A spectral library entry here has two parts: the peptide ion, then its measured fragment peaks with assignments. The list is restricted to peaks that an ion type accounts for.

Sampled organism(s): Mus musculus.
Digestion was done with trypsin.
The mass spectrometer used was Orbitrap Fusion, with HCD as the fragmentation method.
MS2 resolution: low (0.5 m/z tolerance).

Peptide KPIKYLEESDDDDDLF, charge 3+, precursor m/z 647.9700
832.61 [999] "b14 2+"
136.07 [804] "imm. Y"
166.06 [788] "y1"
120.22 [306] "imm. F"
717.57 [262] "b12 2+"
823.63 [256] "b14-H2O 2+"
660.08 [202] "b11 2+"
774.84 [146] "b13 2+"
602.42 [139] "b10 2+ or a5"
339.24 [116] "b3"
261.12 [71] "y2-H2O"
462.36 [70] "y8-H2O 2+"
1001.53 [65] "b8"
501.35 [61] "b8 2+"
1002.47 [50] "b8 iso1"
1203.57 [35] "b10"
1204.66 [19] "b10 iso1"
1318.64 [15] "b11"
Est. probability: 99%

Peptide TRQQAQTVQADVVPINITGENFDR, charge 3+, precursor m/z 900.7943
1275.64 [999] "y11"
1276.64 [696] "y11 iso1"
638.50 [352] "y11 2+"
614.35 [336] "b11 2+"
1065.51 [278] "y9"
913.51 [273] "b8"
838.38 [238] "y7"
737.36 [218] "y6"
557.00 [182] "b10 2+"
713.50 [179] "b13 2+ or b6"
521.37 [177] "b9 2+"
1227.62 [171] "b11"
1425.72 [161] "b13"
1058.66 [154] "y19 2+"
1426.73 [149] "b13 iso1"
1228.61 [142] "b11 iso1"
914.49 [142] "b8 iso1"
982.58 [126] "b18 2+"
738.39 [115] "y6 iso1"
1327.62 [113] "b12 iso1"
1326.66 [110] "b12"
585.46 [108] "b5"
175.11 [106] "y1"
457.37 [106] "b8 2+"
240.09 [83] "b2-H2O"
408.00 [70] "b7 2+"
1375.67 [69] "y12 iso1"
1374.66 [69] "y12"
386.17 [61] "b3"
368.14 [60] "b3-H2O"
1408.68 [17] "b13-NH3"
Est. probability: 99%

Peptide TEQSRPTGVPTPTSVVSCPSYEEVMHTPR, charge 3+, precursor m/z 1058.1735
956.51 [999] "b9"
1154.60 [639] "b11"
1345.58 [622] "y11"
1346.66 [543] "y11 iso1"
1010.04 [483] "y18 2+"
711.55 [469] "b14-H2O 2+"
673.31 [411] "y11 2+"
957.52 [407] "b9 iso1"
768.57 [374] "y13 2+"
1155.56 [335] "b11 iso1"
857.53 [249] "b8"
578.15 [248] "b11 2+"
818.18 [220] "y14 2+"
641.36 [200] "y5"
272.16 [193] "y2"
1109.31 [182] "y20 2+"
677.03 [180] "b13 2+"
1352.79 [152] "b13"
373.18 [150] "y3"
175.12 [149] "y1"
585.29 [107] "b5-NH3"
157.13 [102] "y1-H2O"
1401.04 [102] "b26 2+"
510.33 [97] "y4"
1535.74 [87] "y13"
1448.72 [86] "y12"
355.16 [84] "y3-H2O"
1536.67 [81] "y13 iso1"
428.35 [77] "b4-H2O"
1449.66 [72] "y12 iso1"
1510.82 [49] "a15"
1634.59 [29] "y14"
1538.77 [28] "b15"
1637.87 [23] "b16"
Est. probability: 99%